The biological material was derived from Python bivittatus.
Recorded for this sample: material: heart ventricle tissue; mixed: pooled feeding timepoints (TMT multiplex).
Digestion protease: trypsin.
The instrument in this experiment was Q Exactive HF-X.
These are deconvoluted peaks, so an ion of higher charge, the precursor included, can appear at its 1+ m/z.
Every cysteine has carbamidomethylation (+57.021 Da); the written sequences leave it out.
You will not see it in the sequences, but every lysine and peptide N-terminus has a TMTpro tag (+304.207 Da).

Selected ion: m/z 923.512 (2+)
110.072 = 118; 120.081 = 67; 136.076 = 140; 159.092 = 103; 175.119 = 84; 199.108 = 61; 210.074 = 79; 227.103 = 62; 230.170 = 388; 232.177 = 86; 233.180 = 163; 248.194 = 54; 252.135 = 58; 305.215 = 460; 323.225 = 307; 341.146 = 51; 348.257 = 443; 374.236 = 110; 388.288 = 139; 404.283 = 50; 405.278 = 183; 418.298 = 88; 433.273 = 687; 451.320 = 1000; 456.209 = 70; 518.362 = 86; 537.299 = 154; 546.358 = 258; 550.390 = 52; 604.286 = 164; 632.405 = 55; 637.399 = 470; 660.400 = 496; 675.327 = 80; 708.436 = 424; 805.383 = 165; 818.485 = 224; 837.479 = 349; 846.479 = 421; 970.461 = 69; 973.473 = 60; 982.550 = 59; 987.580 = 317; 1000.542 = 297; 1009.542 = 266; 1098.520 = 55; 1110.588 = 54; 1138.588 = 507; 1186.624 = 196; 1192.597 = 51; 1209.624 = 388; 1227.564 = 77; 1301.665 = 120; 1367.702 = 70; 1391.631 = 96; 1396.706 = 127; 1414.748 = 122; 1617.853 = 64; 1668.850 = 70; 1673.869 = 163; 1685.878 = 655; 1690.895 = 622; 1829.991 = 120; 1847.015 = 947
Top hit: QLNWYEAWK (high, 99%)
Bonds covered: 8 of 8
Source protein: Lymphocyte antigen 75 (LY75, A0A9F3W388)
Protein positions: 1412-1420
Explained peaks:
451.320  y1
637.399  y2
708.436  y3
837.479  y4
1000.542  y5
1186.624  y6
433.273  b1
546.358  b2
660.400  b3
846.479  b4
1009.542  b5
1138.588  b6
1209.624  b7
1192.597  b7-NH3
405.278  a1
518.362  a2
632.405  a3
818.485  a4
1110.588  a6
136.076  Y immonium
159.092  W immonium
305.215  whole tag